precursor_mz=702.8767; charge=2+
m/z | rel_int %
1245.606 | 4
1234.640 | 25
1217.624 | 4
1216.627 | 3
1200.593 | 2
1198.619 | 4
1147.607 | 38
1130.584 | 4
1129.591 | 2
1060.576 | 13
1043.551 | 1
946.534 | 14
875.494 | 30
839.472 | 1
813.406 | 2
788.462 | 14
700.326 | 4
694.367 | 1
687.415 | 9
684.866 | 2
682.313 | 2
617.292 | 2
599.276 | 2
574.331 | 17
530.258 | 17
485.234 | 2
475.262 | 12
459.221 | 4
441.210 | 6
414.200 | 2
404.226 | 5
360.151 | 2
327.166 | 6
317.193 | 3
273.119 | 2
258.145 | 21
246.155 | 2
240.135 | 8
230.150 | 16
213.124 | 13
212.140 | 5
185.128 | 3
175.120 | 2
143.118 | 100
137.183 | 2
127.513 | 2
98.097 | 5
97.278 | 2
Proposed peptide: [Carbamidomethyl]-ISSNASTIVASAAR, likely, 75%
Neutral mass: 1403.739 Da
Annotated peaks:
175.120 y1
246.155 y2
317.193 y3
404.226 y4
475.262 y5
574.331 y6
687.415 y7
788.462 y8
875.494 y9
946.534 y10
1060.576 y11
1147.607 y12
1234.640 y13
258.145 b2
459.221 b4
530.258 b5
617.292 b6
1043.551 y11-17
1129.591 y12-18
1130.584 y12-17
1216.627 y13-18
1217.624 y13-17
240.135 b2-18
327.166 b3-18
441.210 b4-18
599.276 b6-18
700.326 b7-18
813.406 b8-18
143.118 a1
230.150 a2
694.367 p-17^2
273.119 int. SNA
360.151 int. SSNA

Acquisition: Recorded for this sample: organism: Synechococcus; treatment: cyanophage infection. The protein sample was treated with trypsin for digestion. The fragmentation method was HCD, and the measurements were made on Q Exactive.